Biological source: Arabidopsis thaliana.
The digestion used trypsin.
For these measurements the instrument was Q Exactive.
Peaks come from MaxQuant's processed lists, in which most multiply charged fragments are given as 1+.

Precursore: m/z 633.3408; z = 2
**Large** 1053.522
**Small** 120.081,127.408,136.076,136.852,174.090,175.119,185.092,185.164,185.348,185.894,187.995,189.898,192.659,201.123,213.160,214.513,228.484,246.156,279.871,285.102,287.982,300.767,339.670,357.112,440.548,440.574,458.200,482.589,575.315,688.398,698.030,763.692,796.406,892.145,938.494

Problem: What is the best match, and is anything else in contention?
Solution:
* LVDSYLTEVAR (firm, 99%)

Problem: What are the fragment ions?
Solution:
| m/z | ion |
|---|---|
| 175.119 | y1 |
| 246.156 | y2 |
| 575.315 | y5 |
| 688.398 | y6 |
| 938.494 | y8 |
| 1053.522 | y9 |
| 213.160 | b2 |
| 185.164 | a2 |
| 136.076 | imm. Y |